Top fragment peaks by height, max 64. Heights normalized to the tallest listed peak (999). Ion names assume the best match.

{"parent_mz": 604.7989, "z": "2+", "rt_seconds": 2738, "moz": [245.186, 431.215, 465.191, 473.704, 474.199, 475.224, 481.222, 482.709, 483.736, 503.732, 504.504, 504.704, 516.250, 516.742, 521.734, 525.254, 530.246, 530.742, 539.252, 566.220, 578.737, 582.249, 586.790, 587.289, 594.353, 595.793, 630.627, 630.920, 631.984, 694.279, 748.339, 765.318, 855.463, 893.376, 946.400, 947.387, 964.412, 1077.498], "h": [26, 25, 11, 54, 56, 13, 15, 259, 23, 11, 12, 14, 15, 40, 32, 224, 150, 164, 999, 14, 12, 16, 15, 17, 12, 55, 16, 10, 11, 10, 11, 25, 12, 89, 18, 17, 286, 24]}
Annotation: 245.186 is y2+ +IL, 855.463 is y8+, 566.220 is b5+, 694.279 is b6+ +Q, 765.318 is b7+ +A, 893.376 is b8+ +Q, 964.412 is b9+ +A, 482.709 is b9++, 1077.498 is b10+ +I, 539.252 is b10++, 946.400 is b9-H2O+, 947.387 is b9-NH3+, 473.704 is b9-H2O++, 474.199 is b9-NH3++, 530.246 is b10-H2O++, 530.742 is b10-NH3++, 595.793 is precursor-H2O++
Hits:
  SEHPDQAQAIL [0.99]
Mods: none
Molecular formula: C51H81N15O19
Theoretical neutral mass: 1207.5833 Da
Mass error: -0.1 ppm
Explained intensity: 80%
Cleavages seen: 7 of 10
Organism: Homo sapiens

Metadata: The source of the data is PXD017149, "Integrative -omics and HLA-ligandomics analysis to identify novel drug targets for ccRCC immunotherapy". The biological material was derived from Homo sapiens. The sample: material: tumor tissue; clinical group: clear cell renal cell carcinoma; extract: HLA class I peptides (W6/32 immunoprecipitation). The peptides were not produced by a protease digestion step. MS2 spectra: CID, acquired on LTQ Orbitrap.